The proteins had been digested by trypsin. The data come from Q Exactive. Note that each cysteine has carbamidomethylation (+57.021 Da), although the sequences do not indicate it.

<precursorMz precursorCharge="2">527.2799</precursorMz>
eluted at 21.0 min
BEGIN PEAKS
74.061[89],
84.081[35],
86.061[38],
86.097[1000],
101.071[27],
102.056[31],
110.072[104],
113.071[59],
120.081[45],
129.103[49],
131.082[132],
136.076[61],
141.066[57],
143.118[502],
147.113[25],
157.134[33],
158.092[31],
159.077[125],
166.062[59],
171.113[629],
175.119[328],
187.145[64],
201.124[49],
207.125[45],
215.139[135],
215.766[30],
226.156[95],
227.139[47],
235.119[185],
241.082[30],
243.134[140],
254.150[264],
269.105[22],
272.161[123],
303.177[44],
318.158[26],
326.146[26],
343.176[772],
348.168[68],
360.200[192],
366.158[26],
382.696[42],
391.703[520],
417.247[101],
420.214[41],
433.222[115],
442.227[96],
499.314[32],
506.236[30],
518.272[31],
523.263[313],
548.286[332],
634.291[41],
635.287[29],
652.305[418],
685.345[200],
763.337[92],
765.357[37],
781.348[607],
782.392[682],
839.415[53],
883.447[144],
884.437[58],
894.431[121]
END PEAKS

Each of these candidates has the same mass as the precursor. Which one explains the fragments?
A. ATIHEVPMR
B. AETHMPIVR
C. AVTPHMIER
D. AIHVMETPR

The answer is C. b and y ion matches: 1 for A, 1 for B, 11 for C and 3 for D.

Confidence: 99%
Peak labels: 175.119 [y1]; 417.247 [y3]; 548.286 [y4]; 685.345 [y5]; 343.176 [y5++]; 782.392 [y6]; 391.703 [y6++]; 883.447 [y7]; 442.227 [y7++]; 171.113 [b2]; 272.161 [b3]; 158.092 [y1-NH3]; 382.696 [y6-H2O++]; 433.222 [y7-H2O++]; 254.150 [b3-H2O]; 143.118 [a2]; 518.272 [precursor-H2O++]; 201.124 [internal VT]; 207.125 [internal PH-CO]; 215.139 [internal IE-CO]; 235.119 [internal PH]; 243.134 [internal IE]; 269.105 [internal HM]; 366.158 [internal PHM]; 74.061 [Imm-T]; 86.097 [Imm-L/I]; 102.056 [Imm-E]; 110.072 [Imm-H]
Likely co-fragmented peptide: GTIEEYGQR (2+), giving 159.077 [b2]; 303.177 [y2]; 360.200 [y3]; 523.263 [y4]; 652.305 [y5]; 781.348 [y6]; 894.431 [y7]